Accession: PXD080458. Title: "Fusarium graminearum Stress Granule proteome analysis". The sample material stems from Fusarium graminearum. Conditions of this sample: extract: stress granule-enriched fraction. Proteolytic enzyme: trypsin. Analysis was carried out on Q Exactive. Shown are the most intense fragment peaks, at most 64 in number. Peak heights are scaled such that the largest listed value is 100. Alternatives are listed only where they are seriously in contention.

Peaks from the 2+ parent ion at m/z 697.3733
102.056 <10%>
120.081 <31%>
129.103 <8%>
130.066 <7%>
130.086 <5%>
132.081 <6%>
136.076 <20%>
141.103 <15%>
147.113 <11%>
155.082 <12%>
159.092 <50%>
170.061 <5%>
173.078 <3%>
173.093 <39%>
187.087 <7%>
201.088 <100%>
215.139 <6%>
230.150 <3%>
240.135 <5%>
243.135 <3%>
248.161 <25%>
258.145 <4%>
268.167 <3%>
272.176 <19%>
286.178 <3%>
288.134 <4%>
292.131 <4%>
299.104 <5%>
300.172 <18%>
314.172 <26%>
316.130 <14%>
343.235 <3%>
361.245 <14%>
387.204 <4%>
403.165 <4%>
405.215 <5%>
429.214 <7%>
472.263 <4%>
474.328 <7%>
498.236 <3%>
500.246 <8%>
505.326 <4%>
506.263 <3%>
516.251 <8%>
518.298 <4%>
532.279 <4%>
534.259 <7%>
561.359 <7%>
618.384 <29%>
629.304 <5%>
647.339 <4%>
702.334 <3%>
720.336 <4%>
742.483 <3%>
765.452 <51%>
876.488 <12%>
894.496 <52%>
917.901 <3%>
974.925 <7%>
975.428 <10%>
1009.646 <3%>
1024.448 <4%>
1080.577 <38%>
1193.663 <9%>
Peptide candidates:
- AELWEFGSLITK (prob. 99%)
Elemental formula: C66H100N14O19; Monoisotopic mass: 1392.7289 Da; Error: +2.2 ppm; Protein match: glutamate--tRNA ligase (FUG_LOCUS542030, A0A4U9F0U5); Taxon: Gibberella zeae; Precursor neutral mass: 1392.732 Da
Assignments: imm(E) 102.06, imm(F) 120.08, y1-H2O+ 129.10, y1-NH3+ 130.09, y1+ 147.11, imm(W) 159.09, a2+ 173.09, b2+ 201.09, int. IT 215.14, y2-H2O+ 230.15, int. GSL-H2O 240.14, int. EL 243.14, y2+ 248.16, int. GSL 258.15, int. LW-CO 272.18, a3+ 286.18, int. WE-CO 288.13, int. FGS 292.13, int. LW 300.17, b3+ 314.17, int. WE 316.13, y3-H2O+ 343.24, y3+ 361.25, int. FGSL 405.22, int. ELW 429.21, y4+ 474.33, y9-NH3++ 532.28, y5+ 561.36, y6+ 618.38, y7+ 765.45, y8-H2O+ 876.49, y8+ 894.50, y9+ 1080.58, y10+ 1193.66